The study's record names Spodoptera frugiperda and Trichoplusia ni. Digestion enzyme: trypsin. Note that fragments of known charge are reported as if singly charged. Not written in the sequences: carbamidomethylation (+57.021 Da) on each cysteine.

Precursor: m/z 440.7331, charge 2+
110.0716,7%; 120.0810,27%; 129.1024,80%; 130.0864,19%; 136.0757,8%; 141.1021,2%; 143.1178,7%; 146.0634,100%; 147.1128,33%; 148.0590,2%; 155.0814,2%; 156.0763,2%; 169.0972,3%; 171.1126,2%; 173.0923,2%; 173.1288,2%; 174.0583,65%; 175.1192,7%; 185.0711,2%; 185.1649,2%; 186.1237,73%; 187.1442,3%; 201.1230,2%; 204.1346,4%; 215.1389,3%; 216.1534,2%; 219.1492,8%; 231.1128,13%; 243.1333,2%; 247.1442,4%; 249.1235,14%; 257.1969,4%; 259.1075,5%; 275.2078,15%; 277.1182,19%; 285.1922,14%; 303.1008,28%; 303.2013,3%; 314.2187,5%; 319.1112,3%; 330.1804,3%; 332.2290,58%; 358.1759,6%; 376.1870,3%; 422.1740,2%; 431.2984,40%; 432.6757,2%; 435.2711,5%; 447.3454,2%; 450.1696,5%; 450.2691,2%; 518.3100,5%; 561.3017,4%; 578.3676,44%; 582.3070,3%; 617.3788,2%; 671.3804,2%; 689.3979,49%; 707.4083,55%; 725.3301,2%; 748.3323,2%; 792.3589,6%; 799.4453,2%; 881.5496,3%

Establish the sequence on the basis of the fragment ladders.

The 2+ precursor ion, m/z 440.7331, has neutral mass 879.452 Da.

y-ion series, C-terminus onward, starting at 19.018 (water plus a proton):
y1 147.1128: +128.0950 = K
y2 275.2078: +128.0950 = K
y3 332.2290: +57.0212 = G
y4 431.2984: +99.0694 = V
y5 578.3676: +147.0692 = F
y6 707.4083: +129.0407 = E
Last y -> MH+ (whole peptide): 173.05 = M with the terminal +42.01

b series | from N-terminus | start H+ (1.007):
b1 174.0583: +173.0510 = M with the terminal +42.01
b2 303.1008: +129.0425 = E
b3 450.1696: +147.0688 = F

We match the spectrum to (+42.01)-MEFVGKK, calculated mass 879.452 Da.

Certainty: 0.99
Annotation: {"120.0810": "Imm-F", "129.1024": "y1-H2O", "130.0864": "y1-NH3", "146.0634": "a1", "147.1128": "y1", "174.0583": "b1", "186.1237": "internal-GK", "216.1534": "y4 2+", "219.1492": "internal-FV-CO", "247.1442": "internal-FV", "249.1235": "internal-EF-CO", "257.1969": "y2-H2O", "259.1075": "internal-EF-H2O", "275.2078": "y2", "277.1182": "internal-EF", "285.1922": "internal-VGK", "303.1008": "b2", "314.2187": "y3-H2O", "332.2290": "y3", "358.1759": "internal-EFV-H2O", "376.1870": "internal-EFV", "422.1740": "a3", "431.2984": "y4", "450.1696": "b3", "578.3676": "y5", "689.3979": "y6-H2O", "707.4083": "y6"}